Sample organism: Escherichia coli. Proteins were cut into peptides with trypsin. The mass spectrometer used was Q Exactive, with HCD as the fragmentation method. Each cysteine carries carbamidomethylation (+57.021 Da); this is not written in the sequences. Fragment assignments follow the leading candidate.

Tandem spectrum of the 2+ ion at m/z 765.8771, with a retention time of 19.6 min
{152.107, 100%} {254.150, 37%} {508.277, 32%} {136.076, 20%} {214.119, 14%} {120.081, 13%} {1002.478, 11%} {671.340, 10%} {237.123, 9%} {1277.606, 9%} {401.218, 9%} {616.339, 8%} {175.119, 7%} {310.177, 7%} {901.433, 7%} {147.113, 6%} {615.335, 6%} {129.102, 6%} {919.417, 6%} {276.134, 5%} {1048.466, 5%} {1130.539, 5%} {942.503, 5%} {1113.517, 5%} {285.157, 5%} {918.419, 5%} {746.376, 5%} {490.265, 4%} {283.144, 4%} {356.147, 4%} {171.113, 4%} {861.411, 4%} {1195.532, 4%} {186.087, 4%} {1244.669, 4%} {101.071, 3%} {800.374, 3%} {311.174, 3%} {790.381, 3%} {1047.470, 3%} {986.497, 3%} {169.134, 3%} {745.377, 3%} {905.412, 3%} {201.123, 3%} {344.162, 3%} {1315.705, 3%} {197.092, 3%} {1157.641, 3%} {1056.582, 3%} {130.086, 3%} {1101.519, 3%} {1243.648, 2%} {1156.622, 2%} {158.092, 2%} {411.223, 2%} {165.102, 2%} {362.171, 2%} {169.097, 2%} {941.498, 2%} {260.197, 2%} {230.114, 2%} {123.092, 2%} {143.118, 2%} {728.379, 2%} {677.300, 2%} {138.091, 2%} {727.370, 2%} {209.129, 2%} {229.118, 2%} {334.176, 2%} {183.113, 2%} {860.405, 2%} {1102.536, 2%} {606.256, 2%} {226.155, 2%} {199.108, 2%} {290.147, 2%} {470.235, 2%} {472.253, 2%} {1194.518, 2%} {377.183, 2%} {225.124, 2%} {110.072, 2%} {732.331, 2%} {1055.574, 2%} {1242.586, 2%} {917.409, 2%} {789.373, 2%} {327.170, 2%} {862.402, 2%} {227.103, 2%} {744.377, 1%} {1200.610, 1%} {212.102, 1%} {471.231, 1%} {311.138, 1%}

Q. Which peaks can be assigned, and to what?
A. 101.071 (imm(Q)), 120.081 (imm(F)), 129.102 (y1-H2O), 130.086 (y1-NH3), 136.076 (imm(Y)), 147.113 (y1), 226.155 (a2), 237.123 (b2-NH3), 254.150 (b2), 310.177 (y2), 344.162 (internal YPT-H2O), 362.171 (internal YPT), 377.183 (internal FQT), 401.218 (b3), 411.223 (y3), 472.253 (internal K[+68.0262]FQ), 490.265 (y4-H2O), 508.277 (y4), 671.340 (y5), 901.433 (y7), 1002.478 (y8), 1113.517 (y9-NH3), 1130.539 (y9), 1277.606 (y10)

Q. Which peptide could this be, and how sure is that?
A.
1) GK[+68.0262]FQTTEYPTYK | fairly high, 90%

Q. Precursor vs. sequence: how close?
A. Calculation gives m/z 765.8774, hence an error of -0.4 ppm.